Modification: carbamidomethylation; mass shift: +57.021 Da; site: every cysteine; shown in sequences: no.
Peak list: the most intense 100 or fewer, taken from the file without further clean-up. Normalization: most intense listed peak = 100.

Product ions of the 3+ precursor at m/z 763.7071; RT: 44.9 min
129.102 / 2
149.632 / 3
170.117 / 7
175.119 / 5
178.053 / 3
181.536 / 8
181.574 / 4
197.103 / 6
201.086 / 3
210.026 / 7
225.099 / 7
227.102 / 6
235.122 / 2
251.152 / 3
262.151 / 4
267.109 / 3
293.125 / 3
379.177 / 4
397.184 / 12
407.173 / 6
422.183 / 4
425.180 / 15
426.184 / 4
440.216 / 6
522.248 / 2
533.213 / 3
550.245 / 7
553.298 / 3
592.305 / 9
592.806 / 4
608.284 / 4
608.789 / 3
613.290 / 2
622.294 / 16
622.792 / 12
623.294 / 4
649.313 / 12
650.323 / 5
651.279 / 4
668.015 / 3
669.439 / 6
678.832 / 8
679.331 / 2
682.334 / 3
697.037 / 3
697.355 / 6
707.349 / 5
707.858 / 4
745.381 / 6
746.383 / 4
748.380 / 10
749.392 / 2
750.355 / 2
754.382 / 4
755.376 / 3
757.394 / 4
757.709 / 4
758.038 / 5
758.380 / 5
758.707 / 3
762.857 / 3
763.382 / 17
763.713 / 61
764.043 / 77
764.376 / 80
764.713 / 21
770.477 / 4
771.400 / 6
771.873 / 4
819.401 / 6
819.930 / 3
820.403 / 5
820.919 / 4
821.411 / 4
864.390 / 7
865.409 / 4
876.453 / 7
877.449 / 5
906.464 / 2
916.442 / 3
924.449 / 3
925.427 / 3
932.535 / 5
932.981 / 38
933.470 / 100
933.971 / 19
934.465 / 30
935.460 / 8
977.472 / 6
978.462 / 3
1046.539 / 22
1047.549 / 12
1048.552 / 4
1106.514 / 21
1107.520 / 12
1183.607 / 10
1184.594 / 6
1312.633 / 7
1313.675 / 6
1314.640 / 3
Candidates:
#1 AESHPEVNIEHLGQVVQCSR (confidence 99%)
Modified residues: only the fixed ones
Molecular formula: C95H153N31O33S
Mass error: +1.2 ppm
Explained intensity: 77%
Annotation:
y8 933.470
precursor^3 2nd isotope 764.376
precursor^3 isotope 764.043
precursor^3 763.713
y16^2 932.981
y8 isotope 934.465
y9 1046.539
precursor^3 3rd isotope 764.713
b10 1106.514
b11^2 622.294
b4 425.180
y9 isotope 1047.549
y5 649.313
a4 397.184
b10 isotope 1107.520
b11^2 isotope 622.792
y10 1183.607
y6 748.380
y10^2 592.305
b12^2 678.832
y4 550.245
y11 1312.633
internal-SH 225.099
y7 876.453
b8 864.390
internal-PE 227.102
internal-SH-CO 197.103
b9 977.472
internal-PEVN 440.216
b4-H2O 407.173
b13^2 707.349
y1 175.119
precursor-H2O^3 isotope 758.038
y7 isotope 877.449
y10^2 isotope 592.806
b4 isotope 426.184
precursor-H2O^3 757.709
b6 651.279
b11^2 2nd isotope 623.294
y9 2nd isotope 1048.552
b15^2 820.919
y3 422.183
y2 262.151
y14^2 819.930
y8-NH3 916.442
internal-PEVNI 553.298
y4-NH3 533.213
y16-NH3^2 924.449
b2 201.086
y4-NH3^2 267.109
internal-HL 251.152
b11-H2O^2 613.290
b12^2 isotope 679.331
b7 750.355
internal-HP 235.122

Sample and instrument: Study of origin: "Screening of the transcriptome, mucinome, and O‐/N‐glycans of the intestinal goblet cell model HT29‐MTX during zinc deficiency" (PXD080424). The biological source of the sample is Homo sapiens. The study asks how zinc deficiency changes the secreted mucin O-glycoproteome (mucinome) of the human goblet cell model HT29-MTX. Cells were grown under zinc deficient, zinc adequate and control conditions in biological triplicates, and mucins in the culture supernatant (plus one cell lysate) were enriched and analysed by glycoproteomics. Proteolysis was carried out with trypsin. Fragmentation by HCD; spectra measured on Orbitrap Eclipse.